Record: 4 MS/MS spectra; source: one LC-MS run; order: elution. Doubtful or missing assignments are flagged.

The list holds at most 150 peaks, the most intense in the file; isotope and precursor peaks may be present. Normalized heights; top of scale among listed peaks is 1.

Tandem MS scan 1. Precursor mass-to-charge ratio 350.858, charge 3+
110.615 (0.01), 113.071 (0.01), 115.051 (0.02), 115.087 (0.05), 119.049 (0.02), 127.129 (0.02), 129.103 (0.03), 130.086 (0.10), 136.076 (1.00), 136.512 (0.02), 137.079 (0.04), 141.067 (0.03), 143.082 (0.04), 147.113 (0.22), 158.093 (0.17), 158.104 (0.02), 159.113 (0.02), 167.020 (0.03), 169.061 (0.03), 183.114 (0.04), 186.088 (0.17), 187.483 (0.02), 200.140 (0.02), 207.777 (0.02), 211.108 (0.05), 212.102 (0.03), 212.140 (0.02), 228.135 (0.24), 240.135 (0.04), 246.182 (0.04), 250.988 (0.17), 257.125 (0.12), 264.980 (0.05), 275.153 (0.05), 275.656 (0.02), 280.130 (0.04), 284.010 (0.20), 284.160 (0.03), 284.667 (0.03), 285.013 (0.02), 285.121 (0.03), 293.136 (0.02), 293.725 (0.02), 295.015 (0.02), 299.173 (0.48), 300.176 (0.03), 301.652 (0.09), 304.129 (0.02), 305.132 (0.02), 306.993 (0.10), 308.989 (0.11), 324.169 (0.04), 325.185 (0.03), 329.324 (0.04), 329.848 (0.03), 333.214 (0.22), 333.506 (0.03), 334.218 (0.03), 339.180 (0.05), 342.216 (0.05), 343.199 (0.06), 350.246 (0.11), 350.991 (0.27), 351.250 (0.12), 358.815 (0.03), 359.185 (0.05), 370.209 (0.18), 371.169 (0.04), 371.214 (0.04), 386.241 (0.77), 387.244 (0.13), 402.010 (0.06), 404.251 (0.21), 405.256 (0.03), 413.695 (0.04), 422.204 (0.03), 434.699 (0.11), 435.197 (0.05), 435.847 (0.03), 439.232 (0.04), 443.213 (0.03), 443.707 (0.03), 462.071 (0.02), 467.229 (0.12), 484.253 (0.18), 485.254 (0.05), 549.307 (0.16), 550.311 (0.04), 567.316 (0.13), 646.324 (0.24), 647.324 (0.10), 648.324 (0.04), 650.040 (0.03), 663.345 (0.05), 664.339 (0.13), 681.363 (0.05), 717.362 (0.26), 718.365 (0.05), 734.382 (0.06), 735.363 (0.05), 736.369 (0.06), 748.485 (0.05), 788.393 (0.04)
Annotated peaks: 115.087 [AA-CO internal]; 129.103 [y1-H2O]; 130.086 [y1-NH3]; 136.076 [imm(Y)]; 137.079 [imm(Y) M+1]; 143.082 [AA internal]; 147.113 [y1]; 158.093 [NA-CO internal]; 158.104 [y3-H2O++]; 186.088 [NA internal]; 200.140 [a2]; 211.108 [b2-NH3]; 228.135 [b2]; 246.182 [y2]; 257.125 [NAA internal]; 275.153 [y5-H2O++]; 275.656 [y5-H2O++ M+1]; 284.160 [y5++]; 299.173 [b3]; 300.176 [b3 M+1]; 333.214 [y3]; 334.218 [y3 M+1]; 342.216 [a4]; 370.209 [b4]; 371.169 [NAAN internal]; 371.214 [b4 M+1]; 386.241 [y4-H2O]; 387.244 [y4-H2O M+1]; 404.251 [y4]; 405.256 [y4 M+1]; 467.229 [b5-NH3]; 484.253 [b5]; 485.254 [b5 M+1]; 549.307 [y5-H2O]; 550.311 [y5-H2O M+1]; 567.316 [y5]; 663.345 [y6-H2O]; 664.339 [y6-NH3]; 681.363 [y6]; 734.382 [y7-H2O]; 735.363 [y7-NH3]
Proposed peptide: INAANYASVK
Probability: 0.99
Chemical formula: C46H75N13O15
Source protein: Putative protein-lysine deacylase ABHD14B (ABHD14B, Q96IU4)
Residues: 142-151
Measured neutral mass: 1049.552 Da
Residues whose order the peaks leave open: I1-N2

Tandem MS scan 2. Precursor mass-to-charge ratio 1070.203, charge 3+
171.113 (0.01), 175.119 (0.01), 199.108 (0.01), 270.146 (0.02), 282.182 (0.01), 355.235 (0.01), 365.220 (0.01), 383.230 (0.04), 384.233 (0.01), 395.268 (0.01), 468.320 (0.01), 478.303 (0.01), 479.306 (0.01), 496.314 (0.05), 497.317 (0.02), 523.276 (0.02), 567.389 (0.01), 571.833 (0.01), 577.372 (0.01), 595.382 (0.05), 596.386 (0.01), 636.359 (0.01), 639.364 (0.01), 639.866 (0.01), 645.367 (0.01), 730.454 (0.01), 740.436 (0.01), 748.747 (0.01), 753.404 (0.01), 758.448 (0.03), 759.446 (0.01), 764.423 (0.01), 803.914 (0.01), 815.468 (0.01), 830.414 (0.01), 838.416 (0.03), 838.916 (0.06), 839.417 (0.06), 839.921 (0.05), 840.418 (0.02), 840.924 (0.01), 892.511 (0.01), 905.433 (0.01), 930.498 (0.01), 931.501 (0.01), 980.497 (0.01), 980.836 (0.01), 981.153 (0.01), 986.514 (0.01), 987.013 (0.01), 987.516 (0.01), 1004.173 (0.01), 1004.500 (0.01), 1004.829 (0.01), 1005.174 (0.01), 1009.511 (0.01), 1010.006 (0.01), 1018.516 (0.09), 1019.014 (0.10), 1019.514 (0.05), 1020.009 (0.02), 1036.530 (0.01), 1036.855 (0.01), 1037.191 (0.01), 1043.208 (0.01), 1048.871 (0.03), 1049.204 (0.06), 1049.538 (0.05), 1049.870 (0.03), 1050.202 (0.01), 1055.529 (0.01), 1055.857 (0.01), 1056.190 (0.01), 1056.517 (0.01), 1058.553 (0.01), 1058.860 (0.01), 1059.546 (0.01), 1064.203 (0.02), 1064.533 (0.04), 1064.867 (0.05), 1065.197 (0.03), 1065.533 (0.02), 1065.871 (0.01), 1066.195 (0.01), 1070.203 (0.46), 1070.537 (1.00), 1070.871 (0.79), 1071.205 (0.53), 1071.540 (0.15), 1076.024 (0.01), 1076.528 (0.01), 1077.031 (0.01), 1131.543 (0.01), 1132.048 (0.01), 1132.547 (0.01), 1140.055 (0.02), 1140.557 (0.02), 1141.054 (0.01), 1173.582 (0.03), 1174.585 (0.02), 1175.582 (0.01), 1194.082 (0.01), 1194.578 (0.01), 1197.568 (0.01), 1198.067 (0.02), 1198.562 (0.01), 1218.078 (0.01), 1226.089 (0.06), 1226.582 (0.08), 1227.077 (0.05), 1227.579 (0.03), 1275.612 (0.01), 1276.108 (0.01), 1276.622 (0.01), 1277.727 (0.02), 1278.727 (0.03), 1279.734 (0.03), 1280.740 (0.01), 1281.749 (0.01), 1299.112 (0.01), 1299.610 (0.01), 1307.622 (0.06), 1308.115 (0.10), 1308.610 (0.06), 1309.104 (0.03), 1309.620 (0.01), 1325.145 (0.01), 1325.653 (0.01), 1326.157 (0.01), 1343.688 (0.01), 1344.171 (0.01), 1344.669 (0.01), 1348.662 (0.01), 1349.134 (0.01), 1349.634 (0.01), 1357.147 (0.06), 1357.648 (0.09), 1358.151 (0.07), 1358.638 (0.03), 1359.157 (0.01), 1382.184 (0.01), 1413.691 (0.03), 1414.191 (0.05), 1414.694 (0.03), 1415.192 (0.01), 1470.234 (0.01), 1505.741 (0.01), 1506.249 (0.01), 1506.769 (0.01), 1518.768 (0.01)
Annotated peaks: 171.113 [a2]; 175.119 [y1]; 199.108 [b2]; 270.146 [b3]; 282.182 [PAL internal]; 355.235 [a4]; 365.220 [b4-H2O]; 383.230 [b4]; 384.233 [b4 M+1]; 395.268 [PALI internal]; 468.320 [a5]; 478.303 [b5-H2O]; 479.306 [b5-H2O M+1]; 496.314 [b5]; 497.317 [b5 M+1]; 523.276 [y4]; 567.389 [a6]; 571.833 [y9++]; 577.372 [b6-H2O]; 595.382 [b6]; 596.386 [b6 M+1]; 636.359 [y5]; 730.454 [a7]; 740.436 [b7-H2O]; 753.404 [y12++]; 758.448 [b7]; 759.446 [b7 M+1]; 764.423 [y6]; 815.468 [b8]; 892.511 [y7]; 930.498 [b9]; 931.501 [b9 M+1]; 986.514 [y17-CH4SO++]; 987.013 [y17-CH4SO++ M+1]; 987.516 [y17-CH4SO++ M+2]; 1004.173 [y26+++]; 1004.500 [y26+++ M+1]; 1004.829 [y26+++ M+2]; 1009.511 [y17-H2O++]; 1010.006 [y17-NH3++]; 1018.516 [y17++]; 1019.014 [y17++ M+1]; 1019.514 [y17++ M+2]; 1020.009 [y17++ M+3]; 1048.871 [parent-CH4SO+++]; 1049.204 [parent-CH4SO+++ M+1]; 1049.538 [parent-CH4SO+++ M+2]; 1049.870 [parent-CH4SO+++ M+3]; 1058.553 [b10]; 1064.203 [parent-H2O+++]; 1064.533 [parent-NH3+++]; 1064.867 [parent-NH3+++ M+1]; 1065.197 [parent-NH3+++ M+2]; 1065.533 [parent-NH3+++ M+3]; 1070.203 [parent+++]; 1070.537 [parent+++ M+1]; 1070.871 [parent+++ M+2]; 1071.205 [parent+++ M+3]; 1076.024 [y18++]; 1076.528 [y18++ M+1]; 1077.031 [y18++ M+2]; 1131.543 [y19-NH3++]; 1132.048 [y19-NH3++ M+1]; 1132.547 [y19-NH3++ M+2]; 1140.055 [y19++]; 1140.557 [y19++ M+1]; 1141.054 [y19++ M+2]; 1173.582 [b11]; 1174.585 [b11 M+1]; 1175.582 [b11 M+2]; 1194.082 [y21-CH4SO++]; 1194.578 [y21-CH4SO++ M+1]; 1197.568 [y20++]; 1198.067 [y20++ M+1]; 1198.562 [y20++ M+2]; 1226.089 [y21++]; 1226.582 [y21++ M+1]; 1227.077 [y21++ M+2]; 1227.579 [y21++ M+3]; 1275.612 [y22-CH4SO++]; 1276.108 [y22-CH4SO++ M+1]; 1299.112 [y22-NH3++]; 1299.610 [y22-NH3++ M+1]; 1307.622 [y22++]; 1308.115 [y22++ M+1]; 1308.610 [y22++ M+2]; 1309.104 [y22++ M+3]; 1325.145 [y23-CH4SO++]; 1325.653 [y23-CH4SO++ M+1]; 1326.157 [y23-CH4SO++ M+2]; 1357.147 [y23++]; 1357.648 [y23++ M+1]; 1358.151 [y23++ M+2]; 1413.691 [y24++]; 1414.191 [y24++ M+1]; 1414.694 [y24++ M+2]; 1415.192 [y24++ M+3]; 1470.234 [y25++]; 1505.741 [y26++]; 1506.249 [y26++ M+1]
Proposed peptide: TPALIVYGDQDPM[+15.9949]GQTSFEHLKQLPNHR
Probability: 0.98
Chemical formula: C141H218N40O44S
Source protein: Putative protein-lysine deacylase ABHD14B (ABHD14B, Q96IU4)
Residues: 152-179
Measured neutral mass: 3207.587 Da
Residues whose order the peaks leave open: T1-P2, P12-T16, S17-E19, H20-L21, P25-H27

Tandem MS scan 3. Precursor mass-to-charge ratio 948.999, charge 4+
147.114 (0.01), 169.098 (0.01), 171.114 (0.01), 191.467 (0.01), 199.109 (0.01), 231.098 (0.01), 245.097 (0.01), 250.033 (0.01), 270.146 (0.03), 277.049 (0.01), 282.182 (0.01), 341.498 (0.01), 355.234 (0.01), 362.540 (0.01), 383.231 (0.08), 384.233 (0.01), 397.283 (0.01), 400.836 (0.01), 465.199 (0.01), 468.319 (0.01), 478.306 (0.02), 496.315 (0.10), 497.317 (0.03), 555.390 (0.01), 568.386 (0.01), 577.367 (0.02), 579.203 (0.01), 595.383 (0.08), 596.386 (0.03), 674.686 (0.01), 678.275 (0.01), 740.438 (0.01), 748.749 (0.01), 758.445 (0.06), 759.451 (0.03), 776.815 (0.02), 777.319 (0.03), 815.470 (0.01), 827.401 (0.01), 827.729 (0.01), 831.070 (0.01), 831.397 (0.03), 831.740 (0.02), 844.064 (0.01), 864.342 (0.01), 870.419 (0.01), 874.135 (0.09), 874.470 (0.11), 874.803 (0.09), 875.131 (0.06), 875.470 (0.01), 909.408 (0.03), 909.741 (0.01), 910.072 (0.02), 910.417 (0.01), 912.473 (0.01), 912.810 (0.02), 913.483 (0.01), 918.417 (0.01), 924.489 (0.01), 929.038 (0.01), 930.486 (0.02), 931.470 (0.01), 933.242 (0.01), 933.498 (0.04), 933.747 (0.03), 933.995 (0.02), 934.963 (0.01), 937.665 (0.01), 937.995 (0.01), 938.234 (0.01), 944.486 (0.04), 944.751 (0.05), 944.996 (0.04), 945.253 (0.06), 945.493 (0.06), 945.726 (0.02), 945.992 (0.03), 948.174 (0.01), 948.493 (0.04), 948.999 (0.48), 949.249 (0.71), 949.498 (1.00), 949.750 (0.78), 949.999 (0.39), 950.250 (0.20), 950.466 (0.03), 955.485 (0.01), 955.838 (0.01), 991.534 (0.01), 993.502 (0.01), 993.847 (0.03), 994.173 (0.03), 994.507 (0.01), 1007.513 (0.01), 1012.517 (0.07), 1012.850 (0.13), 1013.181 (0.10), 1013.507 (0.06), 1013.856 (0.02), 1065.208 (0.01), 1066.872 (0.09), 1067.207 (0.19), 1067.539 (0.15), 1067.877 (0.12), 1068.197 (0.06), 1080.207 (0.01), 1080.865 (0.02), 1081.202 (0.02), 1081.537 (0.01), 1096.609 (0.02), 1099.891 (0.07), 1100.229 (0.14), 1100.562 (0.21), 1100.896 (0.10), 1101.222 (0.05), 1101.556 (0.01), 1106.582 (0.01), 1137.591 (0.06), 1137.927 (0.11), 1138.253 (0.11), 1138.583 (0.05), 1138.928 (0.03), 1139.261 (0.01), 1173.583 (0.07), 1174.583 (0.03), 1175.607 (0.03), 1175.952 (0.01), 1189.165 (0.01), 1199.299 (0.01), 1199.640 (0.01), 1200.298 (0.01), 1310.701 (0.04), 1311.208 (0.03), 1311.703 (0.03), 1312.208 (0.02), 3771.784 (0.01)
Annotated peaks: 147.114 [y1]; 169.098 [PA internal]; 171.114 [a2]; 199.109 [b2]; 270.146 [b3]; 282.182 [PAL internal]; 355.234 [a4]; 383.231 [b4]; 384.233 [b4 M+1]; 397.283 [ALIV internal]; 465.199 [TSFE internal]; 468.319 [a5]; 478.306 [b5-H2O]; 496.315 [b5]; 497.317 [b5 M+1]; 555.390 [y5-CH4SO]; 577.367 [b6-H2O]; 595.383 [b6]; 596.386 [b6 M+1]; 740.438 [b7-H2O]; 758.445 [b7]; 759.451 [b7 M+1]; 815.470 [b8]; 874.135 [y22+++]; 874.470 [y22+++ M+1]; 874.803 [y22+++ M+2]; 875.131 [y22+++ M+3]; 912.473 [y23+++]; 912.810 [y23+++ M+1]; 930.486 [b9]; 944.486 [parent-H2O++++]; 944.751 [parent-NH3++++]; 944.996 [parent-NH3++++ M+1]; 945.253 [parent-NH3++++ M+2]; 948.999 [parent++++]; 949.249 [parent++++ M+1]; 949.498 [parent++++ M+2]; 949.750 [parent++++ M+3]; 993.502 [y25+++]; 1012.517 [y26+++]; 1012.850 [y26+++ M+1]; 1013.181 [y26+++ M+2]; 1013.507 [y26+++ M+3]; 1066.872 [y27+++]; 1067.207 [y27+++ M+1]; 1067.539 [y27+++ M+2]; 1067.877 [y27+++ M+3]; 1099.891 [y28+++]; 1100.229 [y28+++ M+1]; 1100.562 [y28+++ M+2]; 1100.896 [y28+++ M+3]; 1137.591 [y29+++]; 1137.927 [y29+++ M+1]; 1138.253 [y29+++ M+2]; 1138.583 [y29+++ M+3]; 1173.583 [b11]; 1174.583 [b11 M+1]; 1310.701 [y22++]; 1311.208 [y22++ M+1]; 1311.703 [y22++ M+2]; 1312.208 [y22++ M+3]
Proposed peptide: TPALIVYGDQDPMGQTSFEHLKQLPNHRVLIM[+15.9949]K
Probability: 0.65
Alternatives: TPALIVYGDQDPM[+15.9949]GQTSFEHLKQLPNHRVLIMK (confidence 0.20)
Source protein: Putative protein-lysine deacylase ABHD14B (ABHD14B, Q96IU4)
Residues: 152-184
Measured neutral mass: 3791.967 Da

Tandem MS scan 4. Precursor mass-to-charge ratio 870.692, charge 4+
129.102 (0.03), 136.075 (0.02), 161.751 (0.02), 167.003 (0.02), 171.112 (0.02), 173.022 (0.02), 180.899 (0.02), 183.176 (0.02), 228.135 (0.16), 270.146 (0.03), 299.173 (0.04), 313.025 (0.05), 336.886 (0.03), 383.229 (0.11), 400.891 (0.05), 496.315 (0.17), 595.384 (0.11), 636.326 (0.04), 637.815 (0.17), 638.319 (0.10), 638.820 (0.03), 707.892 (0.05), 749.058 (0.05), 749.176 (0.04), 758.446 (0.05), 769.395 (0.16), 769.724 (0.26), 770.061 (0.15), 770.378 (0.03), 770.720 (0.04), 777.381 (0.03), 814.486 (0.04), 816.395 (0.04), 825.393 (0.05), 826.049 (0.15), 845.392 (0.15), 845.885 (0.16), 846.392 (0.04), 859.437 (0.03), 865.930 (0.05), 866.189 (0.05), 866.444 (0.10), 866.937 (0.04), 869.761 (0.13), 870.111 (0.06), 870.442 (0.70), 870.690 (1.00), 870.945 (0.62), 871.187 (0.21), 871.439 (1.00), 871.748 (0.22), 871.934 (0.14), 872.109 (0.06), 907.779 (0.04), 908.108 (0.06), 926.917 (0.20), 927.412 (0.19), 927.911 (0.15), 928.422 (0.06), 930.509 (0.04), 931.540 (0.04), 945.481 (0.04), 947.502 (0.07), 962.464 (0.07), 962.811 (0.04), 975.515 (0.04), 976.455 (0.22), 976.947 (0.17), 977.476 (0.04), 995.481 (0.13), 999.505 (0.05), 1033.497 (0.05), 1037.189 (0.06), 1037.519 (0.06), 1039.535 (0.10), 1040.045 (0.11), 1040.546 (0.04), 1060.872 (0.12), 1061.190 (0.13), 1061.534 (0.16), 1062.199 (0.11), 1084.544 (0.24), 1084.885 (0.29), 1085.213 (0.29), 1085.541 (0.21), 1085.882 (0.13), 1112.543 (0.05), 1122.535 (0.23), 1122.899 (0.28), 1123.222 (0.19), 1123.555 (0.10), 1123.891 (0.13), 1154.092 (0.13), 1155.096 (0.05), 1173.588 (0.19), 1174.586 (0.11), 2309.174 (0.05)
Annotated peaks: 129.102 [y1-H2O]; 136.075 [imm(Y)]; 228.135 [b2]; 270.146 [TPA internal]; 299.173 [b3]; 383.229 [TPAL internal]; 637.815 [y11++]; 638.319 [y11++ M+1]; 638.820 [y11++ M+2]; 707.892 [b14++]; 816.395 [y22+++]; 845.392 [y15++]; 865.930 [parent-H2O++++]; 866.189 [parent-NH3++++]; 866.444 [parent-NH3++++ M+1]; 870.442 [parent++++]; 870.690 [parent++++ M+1]; 870.945 [parent++++ M+2]; 926.917 [y16++]; 927.412 [y16++ M+1]; 927.911 [y16++ M+2]; 976.455 [y17++]; 1037.189 [y28+++]; 1037.519 [y28+++ M+1]; 1060.872 [y29+++]; 1084.544 [y30+++]; 1084.885 [y30+++ M+1]; 1085.213 [y30+++ M+2]; 1085.541 [y30+++ M+3]; 1173.588 [y21++]
Proposed peptide: INAANYASVKTPALIVYGDQDPMGQTSFEHLK as its M+1 isotope
Probability: 0.90
Chemical formula: C155H240N40O49S
Source protein: Putative protein-lysine deacylase ABHD14B (ABHD14B, Q96IU4)
Residues: 142-173
Measured neutral mass: 3478.739 Da (M+1 peak)
Residues whose order the peaks leave open: I1-N2, N5-K10, P12-L14, G18-D21, P22-K32

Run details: The sample is from Homo sapiens. Peptides were generated by digestion with trypsin. Fragmentation was done with HCD.